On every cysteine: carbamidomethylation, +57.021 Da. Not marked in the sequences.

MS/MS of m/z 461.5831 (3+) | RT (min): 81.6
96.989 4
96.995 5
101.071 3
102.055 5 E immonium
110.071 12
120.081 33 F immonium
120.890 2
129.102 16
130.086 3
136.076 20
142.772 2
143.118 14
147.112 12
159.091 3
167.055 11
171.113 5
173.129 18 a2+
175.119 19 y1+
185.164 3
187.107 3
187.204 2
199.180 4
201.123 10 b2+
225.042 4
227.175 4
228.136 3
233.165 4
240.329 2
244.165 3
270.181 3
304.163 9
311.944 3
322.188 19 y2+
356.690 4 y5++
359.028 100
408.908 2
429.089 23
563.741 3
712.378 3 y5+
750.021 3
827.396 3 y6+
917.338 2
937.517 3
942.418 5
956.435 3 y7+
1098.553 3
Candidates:
- LSLLEDFKDFR: 0.99
Modifications: none | Calculated monoisotopic mass: 1381.7242 Da | Share of listed intensity explained: 28% | Bond coverage: 6 of 10 | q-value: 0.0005 | Source protein: Centrosomal protein of 128 kDa (CEP128, Q6ZU80) | Location: 976-986 | Species: Homo sapiens | Observed mass: 1381.727 Da | Stretches of unproven order: L1-S2, F7-D9

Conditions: The origin of the sample is Homo sapiens. Sample details: strain: VM-CUB-1; material: cultured cells; genotype: HDAC5 overexpression (lentiviral); health: urothelial carcinoma; medium: DMEM GlutaMAX with 10% fetal calf serum. The digest was prepared with trypsin. Fragmentation: HCD; instrument: Q Exactive.